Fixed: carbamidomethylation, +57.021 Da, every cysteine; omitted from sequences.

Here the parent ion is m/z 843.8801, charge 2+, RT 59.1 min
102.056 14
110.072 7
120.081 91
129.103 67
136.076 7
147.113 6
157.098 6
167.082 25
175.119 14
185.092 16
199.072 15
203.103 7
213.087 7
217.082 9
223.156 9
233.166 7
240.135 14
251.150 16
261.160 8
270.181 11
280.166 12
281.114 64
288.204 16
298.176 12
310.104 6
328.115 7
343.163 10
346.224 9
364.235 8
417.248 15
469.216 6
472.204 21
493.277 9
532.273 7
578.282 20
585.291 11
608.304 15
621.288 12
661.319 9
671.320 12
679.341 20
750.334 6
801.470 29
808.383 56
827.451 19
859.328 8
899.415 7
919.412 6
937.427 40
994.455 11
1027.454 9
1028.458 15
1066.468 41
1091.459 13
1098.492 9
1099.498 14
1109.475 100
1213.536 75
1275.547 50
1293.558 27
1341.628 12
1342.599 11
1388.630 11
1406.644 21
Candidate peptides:
* [+42.0106]-SSEKFEEFEDELR (0.99)
Mods: acetylation on the N-terminus; Molecular formula: C73H107N17O29; Calculated mass: 1685.7421 Da; Precursor error: +2.1 ppm; Cleavages seen: 11 of 12; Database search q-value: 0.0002; Measured neutral mass: 1685.746 Da; Order not shown by the fragments: S1-S2
What each peak is: 120.081 imm. F, 1213.536 y9, 808.383 y6, 1066.468 y8, 937.427 y7, 288.204 y2, 417.248 y3, 199.072 b2-H2O, 175.119 y1, 102.056 a1, 671.320 y10(2+), 1341.628 y10, 621.288 b5, 217.082 b2, 661.319 y5, 532.273 y4, 328.115 b3-H2O, 919.412 y7-H2O, 469.216 y7(2+), 750.334 b6

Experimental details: The sample originates from Actinia fragacea. Experimental condition: extract: SDT buffer protein extract, trypsin digest. Protease: trypsin. The mass spectrometer used was Q Exactive HF, with HCD as the fragmentation method.